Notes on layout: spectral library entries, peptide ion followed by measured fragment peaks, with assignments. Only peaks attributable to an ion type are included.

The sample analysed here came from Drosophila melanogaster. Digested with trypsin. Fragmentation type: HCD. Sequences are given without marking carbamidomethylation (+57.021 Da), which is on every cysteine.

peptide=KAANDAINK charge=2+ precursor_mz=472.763
101.108 ... 7 (a(1))
129.103 ... 100 (y(1)-18)
130.087 ... 11 (y(1)-17)
147.113 ... 18 (y(1))
261.157 ... 28 (y(2))
414.200 ... 8 (internal NDAI)
445.282 ... 7 (y(4))
483.223 ... 8 (b(5)-17)
500.247 ... 10 (b(5))
571.286 ... 15 (b(6))
656.377 ... 8 (a(7))
684.373 ... 19 (b(7))
745.388 ... 27 (y(7))
799.399 ... 8 (y(8)-17)
816.425 ... 43 (y(8))
Conf.: 99%

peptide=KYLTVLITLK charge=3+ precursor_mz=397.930
129.103 ... 63 (y(1)-18)
130.087 ... 31 (y(1)-17)
136.076 ... 46 (imm Y)
147.113 ... 66 (y(1))
185.166 ... 12 (internal VL-28)
187.145 ... 42 (internal LT-28)
197.129 ... 14 (internal LT-18)
199.182 ... 30 (internal LI-28)
213.160 ... 6 (internal VL)
215.140 ... 30 (internal LT)
227.177 ... 16 (internal LI)
242.188 ... 11 (y(2)-18)
260.198 ... 58 (y(2))
264.172 ... 6 (a(2))
277.156 ... 8 (internal YL)
292.166 ... 6 (b(2))
310.214 ... 20 (internal LIT-18)
328.224 ... 19 (internal LIT)
361.246 ... 90 (y(3))
378.205 ... 6 (internal YLT)
387.240 ... 16 (b(3)-18)
405.253 ... 28 (b(3))
456.319 ... 8 (y(4)-18)
474.331 ... 100 (y(4))
477.274 ... 7 (internal YLTV)
488.289 ... 67 (b(4)-18)
506.300 ... 46 (b(4))
577.373 ... 18 (a(5))
587.358 ... 39 (b(5)-18)
587.415 ... 69 (y(5))
605.368 ... 71 (b(5))
686.484 ... 10 (y(6))
700.440 ... 7 (b(6)-18)
718.453 ... 21 (b(6))
Conf.: 99%